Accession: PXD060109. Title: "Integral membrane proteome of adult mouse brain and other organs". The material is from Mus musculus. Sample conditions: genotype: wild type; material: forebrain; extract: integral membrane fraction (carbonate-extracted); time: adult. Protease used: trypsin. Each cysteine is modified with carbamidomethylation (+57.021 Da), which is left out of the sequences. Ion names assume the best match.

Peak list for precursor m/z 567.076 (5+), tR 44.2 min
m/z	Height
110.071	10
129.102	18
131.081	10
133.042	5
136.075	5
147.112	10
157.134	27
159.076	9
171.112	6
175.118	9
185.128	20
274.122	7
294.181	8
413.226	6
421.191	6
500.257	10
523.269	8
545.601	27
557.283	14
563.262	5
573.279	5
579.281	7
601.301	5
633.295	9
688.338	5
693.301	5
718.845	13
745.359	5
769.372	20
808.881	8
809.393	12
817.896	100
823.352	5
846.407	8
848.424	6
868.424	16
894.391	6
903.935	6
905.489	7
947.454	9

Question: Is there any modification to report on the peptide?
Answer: None.

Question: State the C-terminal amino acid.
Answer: Arginine, symbol R.

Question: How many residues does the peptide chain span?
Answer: Its length is 27 residues.

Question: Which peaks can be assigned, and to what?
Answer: 175.118: y1, 413.226: y3, 500.257: y4, 601.301: y5, 688.338: y6, 745.359: y7, 846.407: y8, 718.845: y13++, 769.372: y14++, 817.896: y15++, 545.601: y15+++, 903.935: y17++, 947.454: y18++, 185.128: b2, 868.424: b17++, 579.281: b17+++, 808.881: y15-H2O++, 809.393: y15-NH3++, 157.134: a2, 131.081: internal AS-CO, 159.076: internal AS, 171.112: internal AV, 110.071: immonium H, 133.042: immonium C(cam), 136.075: immonium Y

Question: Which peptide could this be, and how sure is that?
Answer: LAVCHQASASATPTSRPYSTGSTSTHR
P(correct): 0.99